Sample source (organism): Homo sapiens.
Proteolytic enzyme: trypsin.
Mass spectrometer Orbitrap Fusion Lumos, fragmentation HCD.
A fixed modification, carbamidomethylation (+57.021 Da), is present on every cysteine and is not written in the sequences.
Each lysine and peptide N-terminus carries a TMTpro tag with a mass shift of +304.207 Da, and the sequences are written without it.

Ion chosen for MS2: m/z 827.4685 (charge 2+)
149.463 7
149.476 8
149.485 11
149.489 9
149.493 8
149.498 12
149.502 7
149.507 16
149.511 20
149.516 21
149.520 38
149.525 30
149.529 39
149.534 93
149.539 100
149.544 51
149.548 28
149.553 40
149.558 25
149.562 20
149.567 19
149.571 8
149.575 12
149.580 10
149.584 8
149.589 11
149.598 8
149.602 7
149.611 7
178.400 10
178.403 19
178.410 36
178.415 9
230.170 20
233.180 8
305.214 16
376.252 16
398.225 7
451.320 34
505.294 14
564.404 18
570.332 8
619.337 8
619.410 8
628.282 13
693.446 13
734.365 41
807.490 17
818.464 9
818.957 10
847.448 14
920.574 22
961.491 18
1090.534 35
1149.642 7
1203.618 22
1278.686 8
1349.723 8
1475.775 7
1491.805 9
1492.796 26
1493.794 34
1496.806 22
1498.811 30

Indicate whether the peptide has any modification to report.
Nope.

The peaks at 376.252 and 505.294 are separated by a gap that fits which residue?
Peak-to-peak difference 129.042; matches glutamate (E), residue mass 129.043.

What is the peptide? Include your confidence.
AENDLNELK
How sure: very strong
Other candidates: n/a

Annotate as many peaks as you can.
305.214 -> whole tag | 376.252 -> b1 | 451.320 -> y1 | 505.294 -> b2 | 564.404 -> y2 | 619.337 -> b3 | 693.446 -> y3 | 734.365 -> b4 | 807.490 -> y4 | 818.464 -> prec-H2O(2+) | 818.957 -> prec-NH3(2+) | 847.448 -> b5 | 920.574 -> y5 | 961.491 -> b6 | 1090.534 -> b7 | 1149.642 -> y7 | 1203.618 -> b8 | 1278.686 -> y8